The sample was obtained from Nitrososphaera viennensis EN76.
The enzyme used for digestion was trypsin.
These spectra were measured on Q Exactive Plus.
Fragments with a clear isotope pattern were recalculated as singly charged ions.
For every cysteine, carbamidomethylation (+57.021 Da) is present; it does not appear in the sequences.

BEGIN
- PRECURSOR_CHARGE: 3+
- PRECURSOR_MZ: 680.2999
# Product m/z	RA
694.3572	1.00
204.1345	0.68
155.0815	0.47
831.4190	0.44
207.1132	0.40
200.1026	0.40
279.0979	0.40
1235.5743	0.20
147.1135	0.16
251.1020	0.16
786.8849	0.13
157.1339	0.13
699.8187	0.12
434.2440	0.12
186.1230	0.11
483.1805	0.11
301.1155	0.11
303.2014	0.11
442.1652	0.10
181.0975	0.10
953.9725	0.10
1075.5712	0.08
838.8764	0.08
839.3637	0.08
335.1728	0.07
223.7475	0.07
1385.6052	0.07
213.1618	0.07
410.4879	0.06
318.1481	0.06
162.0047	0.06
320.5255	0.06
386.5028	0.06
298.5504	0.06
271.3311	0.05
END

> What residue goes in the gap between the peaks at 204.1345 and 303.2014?
The match is valine (V): gap 99.0669, residue mass 99.0684.

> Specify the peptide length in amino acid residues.
Number of residues: 17.

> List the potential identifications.
AGAYDYYCMLHPYMVGK - 0.99

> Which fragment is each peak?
{"147.1135": "y1", "186.1230": "y2-H2O", "200.1026": "b3", "204.1345": "y2", "251.1020": "internal YD-CO", "279.0979": "internal YD", "303.2014": "y3", "434.2440": "y4", "694.3572": "y6", "699.8187": "y11 2+", "831.4190": "y7", "838.8764": "y13 2+", "1235.5743": "y10"}